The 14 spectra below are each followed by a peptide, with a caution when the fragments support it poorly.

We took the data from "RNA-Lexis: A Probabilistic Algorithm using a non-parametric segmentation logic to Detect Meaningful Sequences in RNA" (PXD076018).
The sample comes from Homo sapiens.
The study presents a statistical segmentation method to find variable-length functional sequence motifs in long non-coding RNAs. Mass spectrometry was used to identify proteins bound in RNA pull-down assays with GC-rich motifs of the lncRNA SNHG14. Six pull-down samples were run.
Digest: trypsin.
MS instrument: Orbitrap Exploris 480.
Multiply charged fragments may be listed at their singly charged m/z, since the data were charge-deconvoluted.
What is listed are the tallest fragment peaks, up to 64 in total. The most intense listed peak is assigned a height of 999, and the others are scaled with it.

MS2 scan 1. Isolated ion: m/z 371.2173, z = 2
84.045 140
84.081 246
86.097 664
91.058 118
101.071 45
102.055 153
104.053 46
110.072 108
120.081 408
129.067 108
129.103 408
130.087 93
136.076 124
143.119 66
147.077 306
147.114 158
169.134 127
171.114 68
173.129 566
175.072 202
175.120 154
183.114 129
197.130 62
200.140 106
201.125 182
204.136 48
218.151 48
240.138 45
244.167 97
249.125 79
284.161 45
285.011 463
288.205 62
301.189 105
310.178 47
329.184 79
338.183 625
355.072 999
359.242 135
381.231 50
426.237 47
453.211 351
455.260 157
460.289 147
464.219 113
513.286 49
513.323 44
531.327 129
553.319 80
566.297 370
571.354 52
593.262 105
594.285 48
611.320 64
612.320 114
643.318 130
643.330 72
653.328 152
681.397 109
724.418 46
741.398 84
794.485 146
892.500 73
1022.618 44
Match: TVHTGVK
Assignment confidence: 40%
Lower-ranked matches: GKTGPPGK [20%]; something unlisted [40%]
The fragments do not clearly separate these candidates.
Ions assigned under the best match: 84.08 = K-NH3 immonium, 110.07 = H immonium, 129.10 = y1-H2O, 130.09 = y1-NH3, 147.11 = y1, 173.13 = a2, 183.11 = b2-H2O, 201.13 = b2, 338.18 = b3

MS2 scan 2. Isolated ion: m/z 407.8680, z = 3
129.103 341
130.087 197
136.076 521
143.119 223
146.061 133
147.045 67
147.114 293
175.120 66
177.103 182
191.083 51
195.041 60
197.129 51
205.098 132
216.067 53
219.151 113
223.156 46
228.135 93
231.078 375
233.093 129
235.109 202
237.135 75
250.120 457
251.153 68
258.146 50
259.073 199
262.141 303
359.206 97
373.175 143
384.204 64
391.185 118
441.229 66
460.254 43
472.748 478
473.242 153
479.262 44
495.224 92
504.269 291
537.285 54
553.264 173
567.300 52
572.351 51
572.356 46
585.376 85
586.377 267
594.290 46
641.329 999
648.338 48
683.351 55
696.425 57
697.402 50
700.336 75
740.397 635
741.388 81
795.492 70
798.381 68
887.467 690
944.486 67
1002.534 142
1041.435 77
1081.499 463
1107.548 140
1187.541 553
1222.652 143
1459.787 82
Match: NYGFVHIEDK
Assignment confidence: 99%
Mass error: -0.3 ppm | Order taken from the database: none
Ions assigned: 129.10 = y1-H2O, 130.09 = y1-NH3, 136.08 = Y immonium, 147.11 = y1, 177.10 = int(GF-CO), 205.10 = int(GF), 223.16 = int(HI-CO), 237.14 = int(VH), 250.12 = a2, 251.15 = int(HI), 262.14 = y2, 373.18 = y3-H2O, 384.20 = int(FVH), 391.19 = y3, 441.23 = int(GFVH), 472.75 = y8++, 479.26 = int(VHIE), 495.22 = int(HIED), 504.27 = y4, 641.33 = y5, 740.40 = y6, 887.47 = y7, 944.49 = y8, 1107.55 = y9

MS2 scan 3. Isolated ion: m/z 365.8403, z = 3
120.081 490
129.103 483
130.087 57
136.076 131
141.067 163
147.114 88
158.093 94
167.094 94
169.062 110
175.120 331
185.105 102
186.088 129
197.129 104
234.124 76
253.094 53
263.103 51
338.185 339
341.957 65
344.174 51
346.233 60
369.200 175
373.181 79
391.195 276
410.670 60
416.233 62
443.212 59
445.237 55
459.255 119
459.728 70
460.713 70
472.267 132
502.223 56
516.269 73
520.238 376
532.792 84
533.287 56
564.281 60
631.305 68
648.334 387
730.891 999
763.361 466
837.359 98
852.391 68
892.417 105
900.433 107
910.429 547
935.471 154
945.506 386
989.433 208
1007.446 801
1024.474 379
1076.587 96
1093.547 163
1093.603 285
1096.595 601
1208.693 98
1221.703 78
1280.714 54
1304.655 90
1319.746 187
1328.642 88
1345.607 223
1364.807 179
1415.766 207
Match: ANFDKESER
Assignment confidence: 99%
Mass error: -0.2 ppm | Protein's organism: Homo sapiens | Order taken from the database: S7-E8
Ions assigned: 120.08 = F immonium, 158.09 = a2, 169.06 = b2-NH3, 175.12 = y1, 186.09 = b2, 373.18 = y3-H2O, 391.20 = y3, 502.22 = y4-H2O, 520.24 = y4, 631.31 = y5-NH3, 648.33 = y5, 763.36 = y6, 892.42 = y7-H2O, 910.43 = y7, 1007.45 = y8-NH3, 1024.47 = y8

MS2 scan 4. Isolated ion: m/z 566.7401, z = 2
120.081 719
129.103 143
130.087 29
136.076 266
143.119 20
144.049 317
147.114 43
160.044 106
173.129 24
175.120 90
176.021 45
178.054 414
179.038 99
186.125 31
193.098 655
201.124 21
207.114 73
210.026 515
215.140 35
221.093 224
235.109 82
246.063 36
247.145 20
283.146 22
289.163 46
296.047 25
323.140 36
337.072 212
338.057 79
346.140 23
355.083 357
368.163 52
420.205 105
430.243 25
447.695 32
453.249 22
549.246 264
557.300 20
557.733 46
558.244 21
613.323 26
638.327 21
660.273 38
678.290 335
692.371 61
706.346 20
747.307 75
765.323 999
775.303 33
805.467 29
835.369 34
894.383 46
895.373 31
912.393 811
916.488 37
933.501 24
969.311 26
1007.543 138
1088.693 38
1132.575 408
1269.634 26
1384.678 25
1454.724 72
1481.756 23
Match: GYFSEEMNR
Assignment confidence: 99%
Mass error: +0.1 ppm | Protein's organism: Homo sapiens | Order taken from the database: G1-Y2
Ions assigned: 120.08 = F immonium, 136.08 = Y immonium, 175.12 = y1, 193.10 = a2, 207.11 = int(FS-CO), 221.09 = b2, 235.11 = int(FS), 289.16 = y2, 368.16 = b3, 420.21 = y3, 447.70 = y7-H2O++, 549.25 = y4, 557.73 = prec-H2O++, 678.29 = y5, 747.31 = y6-H2O, 765.32 = y6, 894.38 = y7-H2O, 895.37 = y7-NH3, 912.39 = y7

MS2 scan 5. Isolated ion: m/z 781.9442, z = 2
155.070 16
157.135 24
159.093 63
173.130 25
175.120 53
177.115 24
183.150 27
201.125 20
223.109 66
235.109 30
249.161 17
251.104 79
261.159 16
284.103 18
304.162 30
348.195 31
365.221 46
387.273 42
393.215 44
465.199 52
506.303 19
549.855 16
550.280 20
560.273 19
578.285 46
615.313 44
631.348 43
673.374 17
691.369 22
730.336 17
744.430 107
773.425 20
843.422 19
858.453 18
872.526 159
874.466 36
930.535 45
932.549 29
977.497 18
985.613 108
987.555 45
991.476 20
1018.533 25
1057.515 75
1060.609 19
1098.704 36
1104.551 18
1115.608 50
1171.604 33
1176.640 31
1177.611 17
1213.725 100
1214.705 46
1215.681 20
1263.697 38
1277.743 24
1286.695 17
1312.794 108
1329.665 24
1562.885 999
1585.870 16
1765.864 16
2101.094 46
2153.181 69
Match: SYVDLLKLEDVLR
Assignment confidence: 99%
Mass error: +1.5 ppm | Protein's organism: Homo sapiens | Order taken from the database: S1-Y2, E9-D10, V11-L12
Ions assigned: 175.12 = y1, 223.11 = a2, 251.10 = b2, 387.27 = y3, 465.20 = b4, 549.86 = y9++, 560.27 = b5-H2O, 578.29 = b5, 631.35 = y5, 691.37 = b6, 744.43 = y6, 773.43 = prec-NH3++, 872.53 = y7, 932.55 = b8, 985.61 = y8, 1098.70 = y9, 1176.64 = b10, 1213.73 = y10, 1312.79 = y11, 1562.89 = prec

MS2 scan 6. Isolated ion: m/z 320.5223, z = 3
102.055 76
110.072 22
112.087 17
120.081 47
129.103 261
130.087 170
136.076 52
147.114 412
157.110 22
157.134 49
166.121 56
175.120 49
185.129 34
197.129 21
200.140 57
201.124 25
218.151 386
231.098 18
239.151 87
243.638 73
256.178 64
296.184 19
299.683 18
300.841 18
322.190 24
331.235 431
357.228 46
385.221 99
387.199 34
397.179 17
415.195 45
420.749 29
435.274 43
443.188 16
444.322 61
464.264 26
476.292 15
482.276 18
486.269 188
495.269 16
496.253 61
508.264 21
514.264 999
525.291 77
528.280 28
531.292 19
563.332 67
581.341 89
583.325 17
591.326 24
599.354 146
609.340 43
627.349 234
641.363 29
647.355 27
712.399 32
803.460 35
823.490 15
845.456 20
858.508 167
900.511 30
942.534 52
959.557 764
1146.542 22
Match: RRPDLFR
Assignment confidence: 90%
Mass error: -1.1 ppm | Protein's organism: Homo sapiens | Order taken from the database: P3-D4
Ions assigned: 112.09 = R-NH3 immonium, 120.08 = F immonium, 157.11 = b2++, 175.12 = y1, 296.18 = b2-NH3, 322.19 = y2, 435.27 = y3, 508.26 = b4-NH3, 525.29 = b4, 647.36 = y5, 803.46 = y6, 959.56 = prec

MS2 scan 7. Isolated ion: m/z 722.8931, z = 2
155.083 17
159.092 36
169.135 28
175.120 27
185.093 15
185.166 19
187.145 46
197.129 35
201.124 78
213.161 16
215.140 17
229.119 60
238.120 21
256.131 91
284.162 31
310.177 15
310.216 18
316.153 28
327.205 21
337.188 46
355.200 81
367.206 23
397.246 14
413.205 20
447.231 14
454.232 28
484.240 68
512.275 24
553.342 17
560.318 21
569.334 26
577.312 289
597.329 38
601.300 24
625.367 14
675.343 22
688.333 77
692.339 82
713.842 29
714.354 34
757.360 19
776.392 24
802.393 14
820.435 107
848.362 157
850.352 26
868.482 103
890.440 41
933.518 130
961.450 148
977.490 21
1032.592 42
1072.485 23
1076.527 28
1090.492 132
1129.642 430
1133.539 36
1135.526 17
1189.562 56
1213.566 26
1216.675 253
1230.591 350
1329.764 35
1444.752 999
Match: DISPVLKDPASFR
Assignment confidence: 99%
Mass error: -0.4 ppm | Protein's organism: Homo sapiens | Order taken from the database: P9-F12
Ions assigned: 175.12 = y1, 201.12 = a2, 229.12 = b2, 238.12 = int(PAS-H2O), 256.13 = int(PAS), 284.16 = int(SPV), 310.22 = int(PVL), 316.15 = b3, 397.25 = int(ISPV), 413.21 = b4, 512.28 = b5, 577.31 = y5, 692.34 = y6, 820.44 = y7, 868.48 = b8, 933.52 = y8, 1032.59 = y9, 1129.64 = y10, 1216.68 = y11, 1329.76 = y12

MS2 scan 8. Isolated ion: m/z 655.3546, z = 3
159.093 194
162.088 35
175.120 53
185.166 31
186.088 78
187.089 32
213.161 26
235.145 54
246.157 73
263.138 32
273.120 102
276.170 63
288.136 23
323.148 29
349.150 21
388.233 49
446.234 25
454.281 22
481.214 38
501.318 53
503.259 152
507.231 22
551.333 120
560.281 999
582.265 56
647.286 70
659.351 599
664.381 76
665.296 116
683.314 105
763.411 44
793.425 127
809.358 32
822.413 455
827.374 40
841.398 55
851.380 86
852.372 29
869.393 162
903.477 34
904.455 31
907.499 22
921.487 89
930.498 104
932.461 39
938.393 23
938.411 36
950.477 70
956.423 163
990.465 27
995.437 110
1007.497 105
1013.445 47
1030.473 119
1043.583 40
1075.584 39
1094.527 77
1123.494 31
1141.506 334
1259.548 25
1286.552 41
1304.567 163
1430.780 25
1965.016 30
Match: LPDKTVEFLQEYIVNR
Assignment confidence: 90%
Mass error: +0.3 ppm | Protein's organism: Homo sapiens | Order taken from the database: L1-F8, V14-N15
Ions assigned: 175.12 = y1, 388.23 = y3, 501.32 = y4, 664.38 = y5, 793.43 = y6, 903.48 = y7-H2O, 904.46 = y7-NH3, 921.49 = y7, 930.50 = b8, 1043.58 = b9

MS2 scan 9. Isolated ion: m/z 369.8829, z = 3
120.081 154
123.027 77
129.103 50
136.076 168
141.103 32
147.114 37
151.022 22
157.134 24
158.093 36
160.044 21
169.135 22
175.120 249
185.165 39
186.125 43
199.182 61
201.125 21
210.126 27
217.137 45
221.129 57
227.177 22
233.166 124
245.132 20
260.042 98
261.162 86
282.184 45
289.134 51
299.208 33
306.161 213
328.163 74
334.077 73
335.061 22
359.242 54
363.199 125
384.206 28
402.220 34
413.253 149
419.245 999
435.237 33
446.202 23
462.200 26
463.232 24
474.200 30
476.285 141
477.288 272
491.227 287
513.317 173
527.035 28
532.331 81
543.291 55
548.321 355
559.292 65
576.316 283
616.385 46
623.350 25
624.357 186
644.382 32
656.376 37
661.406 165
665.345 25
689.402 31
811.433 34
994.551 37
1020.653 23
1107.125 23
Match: KLNGYLPFR
Assignment confidence: 40%
Lower-ranked matches: KLNGLYPFR [10%]; something unlisted [50%]
Two adjacent residues could be the other way round.
Ions assigned under the best match: 120.08 = F immonium, 136.08 = Y immonium, 158.09 = y1-NH3, 175.12 = y1, 210.13 = y3++, 402.22 = y3-NH3, 413.25 = b4, 419.25 = y3, 532.33 = y4, 548.32 = a5, 559.29 = b5-NH3, 576.32 = b5, 661.41 = a6, 689.40 = b6

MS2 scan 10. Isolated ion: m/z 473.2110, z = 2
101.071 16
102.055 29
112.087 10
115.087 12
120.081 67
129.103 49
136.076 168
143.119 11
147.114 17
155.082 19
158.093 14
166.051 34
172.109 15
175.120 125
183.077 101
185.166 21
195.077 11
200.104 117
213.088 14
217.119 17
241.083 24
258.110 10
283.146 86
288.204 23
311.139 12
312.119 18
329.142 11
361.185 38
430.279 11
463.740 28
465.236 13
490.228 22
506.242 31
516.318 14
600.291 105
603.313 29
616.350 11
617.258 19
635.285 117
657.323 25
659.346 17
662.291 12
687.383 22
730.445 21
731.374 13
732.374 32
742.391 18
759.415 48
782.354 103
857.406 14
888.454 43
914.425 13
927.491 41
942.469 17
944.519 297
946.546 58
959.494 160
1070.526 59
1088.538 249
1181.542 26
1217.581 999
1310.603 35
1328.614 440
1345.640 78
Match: YFEC[Carbamidomethyl]QAK
Assignment confidence: 90%
Mass error: +1.3 ppm | Protein's organism: Homo sapiens | Order taken from the database: C4-A6
Ions assigned: 101.07 = Q immonium, 102.06 = E immonium, 120.08 = F immonium, 129.10 = y1-H2O, 136.08 = Y immonium, 147.11 = y1, 283.15 = a2, 311.14 = b2, 506.24 = y4, 635.29 = y5, 782.35 = y6

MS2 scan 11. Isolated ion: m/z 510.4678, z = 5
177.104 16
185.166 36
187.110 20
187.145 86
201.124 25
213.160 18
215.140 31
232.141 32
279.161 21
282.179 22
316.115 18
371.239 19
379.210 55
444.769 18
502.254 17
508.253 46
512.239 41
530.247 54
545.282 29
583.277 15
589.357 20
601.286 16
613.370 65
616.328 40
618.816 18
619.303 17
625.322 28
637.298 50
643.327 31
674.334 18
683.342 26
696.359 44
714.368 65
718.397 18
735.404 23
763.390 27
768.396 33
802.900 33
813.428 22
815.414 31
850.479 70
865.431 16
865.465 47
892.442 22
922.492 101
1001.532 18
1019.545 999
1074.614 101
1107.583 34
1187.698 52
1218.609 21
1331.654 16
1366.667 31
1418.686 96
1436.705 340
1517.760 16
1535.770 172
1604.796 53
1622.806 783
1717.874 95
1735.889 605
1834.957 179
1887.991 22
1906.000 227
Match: TIEDAIAVLSVAEEAADRHPERR
Assignment confidence: 99%
Mass error: -0.6 ppm | Protein's organism: Homo sapiens | Order taken from the database: T1-I2, E3-A5, A15-D17, R18-H19, P20-R23
Ions assigned: 185.17 = int(VL-CO), 187.11 = int(SV), 187.15 = a2, 201.12 = int(LS), 213.16 = int(VL), 215.14 = b2, 279.16 = y4++, 316.12 = int(EDA), 502.25 = a5, 512.24 = b5-H2O, 530.25 = b5, 618.82 = y10++, 625.32 = b6-H2O, 643.33 = b6, 674.33 = y11-H2O++, 683.34 = y11++, 696.36 = b7-H2O, 714.37 = b7, 768.40 = y13++, 802.90 = y14-H2O++, 850.48 = y6, 1001.53 = y18-NH3++, 1107.58 = y9, 1218.61 = y10-H2O, 1418.69 = y12-H2O, 1436.71 = y12, 1517.76 = y13-H2O, 1535.77 = y13, 1604.80 = y14-H2O, 1622.81 = y14, 1717.87 = y15-H2O, 1735.89 = y15, 1834.96 = y16, 1887.99 = y17-H2O, 1906.00 = y17

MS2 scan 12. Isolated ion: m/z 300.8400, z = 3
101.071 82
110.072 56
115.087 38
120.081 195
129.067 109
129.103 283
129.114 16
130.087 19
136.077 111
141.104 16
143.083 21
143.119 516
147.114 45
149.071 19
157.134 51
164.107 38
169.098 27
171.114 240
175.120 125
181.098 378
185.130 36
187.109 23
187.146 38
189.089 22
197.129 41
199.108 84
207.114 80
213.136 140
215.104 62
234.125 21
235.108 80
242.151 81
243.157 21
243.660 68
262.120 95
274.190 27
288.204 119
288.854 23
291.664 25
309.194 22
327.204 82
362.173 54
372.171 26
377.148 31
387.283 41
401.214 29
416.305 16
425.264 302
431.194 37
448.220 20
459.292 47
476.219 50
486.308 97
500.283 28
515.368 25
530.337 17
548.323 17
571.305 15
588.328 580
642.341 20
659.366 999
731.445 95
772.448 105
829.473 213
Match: AGLAYHLR
Assignment confidence: 99%
Mass error: +0.5 ppm | Protein's organism: Homo sapiens | Order taken from the database: none
Ions assigned: 101.07 = a2, 110.07 = H immonium, 129.07 = b2, 129.11 = R immonium, 136.08 = Y immonium, 143.12 = int(GL-CO), 157.13 = int(LA-CO), 171.11 = int(GL), 175.12 = y1, 185.13 = int(LA), 207.11 = int(AY-CO), 213.14 = y3++, 235.11 = int(AY), 242.15 = b3, 288.20 = y2, 372.17 = int(AYH), 425.26 = y3, 571.31 = y4-NH3, 588.33 = y4, 642.34 = y5-NH3, 659.37 = y5, 772.45 = y6, 829.47 = y7

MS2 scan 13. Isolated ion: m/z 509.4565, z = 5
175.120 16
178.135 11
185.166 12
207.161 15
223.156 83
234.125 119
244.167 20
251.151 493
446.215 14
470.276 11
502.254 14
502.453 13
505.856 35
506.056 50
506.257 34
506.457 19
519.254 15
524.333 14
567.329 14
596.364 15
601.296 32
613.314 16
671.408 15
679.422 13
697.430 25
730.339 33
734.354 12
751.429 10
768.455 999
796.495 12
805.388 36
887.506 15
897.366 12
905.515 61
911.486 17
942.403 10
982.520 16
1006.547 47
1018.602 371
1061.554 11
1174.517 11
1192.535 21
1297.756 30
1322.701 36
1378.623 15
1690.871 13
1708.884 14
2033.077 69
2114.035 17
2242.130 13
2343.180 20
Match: EATKFEEEEKPDKAWEARPPR
Assignment confidence: 90%
Mass error: +0.4 ppm | Protein's organism: Homo sapiens | Order taken from the database: E1-A2, F5-E7, E8-K10, P11-K13, W15-E16, A17-P20
Ions assigned: 175.12 = y1, 505.86 = prec-H2O^5, 506.06 = prec-NH3^5, 506.26 = prec-NH3^5 isotope, 506.46 = prec-NH3^5 2nd isotope, 596.36 = y5, 911.49 = y7, 982.52 = y8, 1322.70 = y11, 1690.87 = y14-H2O, 1708.88 = y14, 2114.04 = y17, 2242.13 = y18, 2343.18 = y19

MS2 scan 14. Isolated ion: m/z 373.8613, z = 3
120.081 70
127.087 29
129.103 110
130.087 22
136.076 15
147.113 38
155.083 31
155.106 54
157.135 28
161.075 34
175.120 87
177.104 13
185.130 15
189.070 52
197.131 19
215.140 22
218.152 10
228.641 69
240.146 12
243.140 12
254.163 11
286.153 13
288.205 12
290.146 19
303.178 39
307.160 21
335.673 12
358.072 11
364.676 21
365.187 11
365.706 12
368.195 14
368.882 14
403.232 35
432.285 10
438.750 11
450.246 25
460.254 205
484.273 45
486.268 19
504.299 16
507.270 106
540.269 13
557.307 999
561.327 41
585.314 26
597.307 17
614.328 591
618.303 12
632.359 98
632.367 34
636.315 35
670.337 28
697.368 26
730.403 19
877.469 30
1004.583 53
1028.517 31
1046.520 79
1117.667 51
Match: SLHFQGQFR
Assignment confidence: 85%
Lower-ranked matches: SLHFQGFQR [5%]
Two adjacent residues could be the other way round.
Mass error: -0.0 ppm | Protein's organism: Homo sapiens | Order taken from the database: S1-Q5, Q7-F8
Ions assigned under the best match: 120.08 = F immonium, 175.12 = y1, 307.16 = b5++, 335.67 = b6++, 450.25 = y3, 507.27 = y4, 618.30 = y5-NH3, 670.34 = b6